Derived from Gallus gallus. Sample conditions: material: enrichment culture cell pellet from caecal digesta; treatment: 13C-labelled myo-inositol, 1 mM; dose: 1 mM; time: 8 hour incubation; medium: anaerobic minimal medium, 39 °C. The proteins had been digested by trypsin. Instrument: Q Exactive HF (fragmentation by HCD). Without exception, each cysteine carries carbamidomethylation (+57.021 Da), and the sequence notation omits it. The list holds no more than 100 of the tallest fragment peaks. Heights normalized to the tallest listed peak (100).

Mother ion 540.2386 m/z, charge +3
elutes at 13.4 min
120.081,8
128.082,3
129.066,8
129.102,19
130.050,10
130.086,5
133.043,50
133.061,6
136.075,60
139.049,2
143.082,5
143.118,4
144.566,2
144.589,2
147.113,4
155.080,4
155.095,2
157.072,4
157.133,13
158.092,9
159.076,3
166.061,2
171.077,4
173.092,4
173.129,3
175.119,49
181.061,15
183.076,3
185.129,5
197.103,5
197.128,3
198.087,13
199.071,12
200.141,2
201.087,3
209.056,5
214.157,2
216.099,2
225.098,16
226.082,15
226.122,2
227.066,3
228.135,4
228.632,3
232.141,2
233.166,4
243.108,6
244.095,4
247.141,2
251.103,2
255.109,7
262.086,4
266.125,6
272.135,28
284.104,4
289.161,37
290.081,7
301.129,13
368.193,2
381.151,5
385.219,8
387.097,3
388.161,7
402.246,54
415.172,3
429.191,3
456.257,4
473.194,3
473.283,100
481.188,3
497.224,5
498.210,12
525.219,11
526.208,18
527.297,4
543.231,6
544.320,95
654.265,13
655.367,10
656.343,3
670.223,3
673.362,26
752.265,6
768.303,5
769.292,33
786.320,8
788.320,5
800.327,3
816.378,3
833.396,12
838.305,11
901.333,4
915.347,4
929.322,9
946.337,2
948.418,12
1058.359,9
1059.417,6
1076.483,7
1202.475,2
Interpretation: QNYHQDCEAAINR [0.99]
Chemical formula: C65H99N23O24S
Monoisotopic mass: 1617.6954 Da
Protein's organism: Gallus gallus
Precursor neutral mass: 1617.694 Da
Peak assignments: 133.043 [immonium C(cam)] | 136.075 [immonium Y] | 143.082 [int. AA] | 157.133 [int. AI-CO] | 158.092 [y1-NH3] | 173.092 [int. EA-CO] | 175.119 [y1] | 183.076 [int. EA-H2O] | 185.129 [int. AI] | 200.141 [int. IN-CO] | 201.087 [int. EA] | 225.098 [b2-H2O] | 226.082 [b2-NH3] | 228.135 [int. IN] | 228.632 [y4-NH3(2+)] | 243.108 [b2] | 262.086 [int. CE-CO] | 266.125 [int. HQ] | 272.135 [y2-NH3] | 289.161 [y2] | 290.081 [int. CE] | 301.129 [int. YH] | 381.151 [int. HQD] | 385.219 [y3-NH3] | 388.161 [b3-H2O] | 402.246 [y3] | 415.172 [int. NYH] | 429.191 [int. YHQ] | 456.257 [y4-NH3] | 473.283 [y4] | 525.219 [b4-H2O] | 526.208 [b4-NH3] | 527.297 [y5-NH3] | 543.231 [b4] | 544.320 [y5] | 654.265 [b5-NH3] | 656.343 [y6-NH3] | 673.362 [y6] | 768.303 [b6-H2O] | 769.292 [b6-NH3] | 786.320 [b6] | 833.396 [y7] | 929.322 [b7-NH3] | 946.337 [b7] | 948.418 [y8] | 1058.359 [b8-NH3] | 1076.483 [y9]